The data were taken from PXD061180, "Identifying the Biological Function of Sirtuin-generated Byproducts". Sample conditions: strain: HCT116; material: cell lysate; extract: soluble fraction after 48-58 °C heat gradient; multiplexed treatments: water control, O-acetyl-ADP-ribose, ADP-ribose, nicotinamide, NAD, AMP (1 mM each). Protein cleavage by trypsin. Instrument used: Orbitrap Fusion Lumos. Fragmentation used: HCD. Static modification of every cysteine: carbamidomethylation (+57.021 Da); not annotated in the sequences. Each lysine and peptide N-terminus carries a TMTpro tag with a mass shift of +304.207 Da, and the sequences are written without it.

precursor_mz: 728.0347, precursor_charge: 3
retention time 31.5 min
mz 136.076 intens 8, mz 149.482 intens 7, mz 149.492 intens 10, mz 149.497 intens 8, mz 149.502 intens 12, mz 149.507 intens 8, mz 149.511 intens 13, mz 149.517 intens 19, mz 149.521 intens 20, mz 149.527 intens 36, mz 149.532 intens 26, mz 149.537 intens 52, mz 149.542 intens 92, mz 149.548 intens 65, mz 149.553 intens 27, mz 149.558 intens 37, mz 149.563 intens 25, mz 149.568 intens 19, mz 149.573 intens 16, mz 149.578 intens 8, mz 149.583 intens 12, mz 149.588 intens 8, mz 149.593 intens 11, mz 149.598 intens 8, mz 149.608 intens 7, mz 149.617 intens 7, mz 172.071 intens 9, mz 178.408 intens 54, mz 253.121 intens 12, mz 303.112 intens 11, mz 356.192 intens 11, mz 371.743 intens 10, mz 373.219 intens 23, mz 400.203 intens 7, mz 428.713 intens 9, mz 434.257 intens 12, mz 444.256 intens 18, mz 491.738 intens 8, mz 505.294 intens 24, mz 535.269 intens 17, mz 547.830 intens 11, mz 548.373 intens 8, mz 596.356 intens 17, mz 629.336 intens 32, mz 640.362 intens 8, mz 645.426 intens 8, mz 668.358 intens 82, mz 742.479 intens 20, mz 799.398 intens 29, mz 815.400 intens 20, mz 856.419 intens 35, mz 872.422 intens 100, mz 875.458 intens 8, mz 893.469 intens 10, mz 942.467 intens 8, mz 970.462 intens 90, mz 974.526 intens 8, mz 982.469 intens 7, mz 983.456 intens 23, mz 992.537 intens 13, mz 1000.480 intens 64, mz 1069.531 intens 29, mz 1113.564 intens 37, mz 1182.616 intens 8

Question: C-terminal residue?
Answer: It is arginine (R).

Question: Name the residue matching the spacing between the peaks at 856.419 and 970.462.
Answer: That is a gap of 114.043, so it matches asparagine (N) (residue mass 114.043).

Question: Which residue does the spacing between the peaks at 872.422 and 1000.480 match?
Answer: The match is glutamine (Q): gap 128.058, residue mass 128.059.

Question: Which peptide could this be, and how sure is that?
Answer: EAYMGNVLQGGEGQAPTR
Probability: 99%

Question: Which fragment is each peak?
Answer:
872.422: y9
970.462: b6
668.358: b3
1000.480: y10
1113.564: y11
856.419: b5
629.336: y6
799.398: b4
1069.531: b7
505.294: b2
983.456: y10-17
373.219: y3
815.400: y8
444.256: y4
434.257: b1
356.192: y3-17
303.112: int MGN
172.071: int GN
1182.616: b8
136.076: Imm-Y
491.738: y10-18^2
942.467: a6
640.362: a3
982.469: y10-18

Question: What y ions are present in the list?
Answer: y3, y4, y6, y8, y9, y10 and y11.

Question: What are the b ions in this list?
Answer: b1, b2, b3, b4, b5, b6, b7 and b8.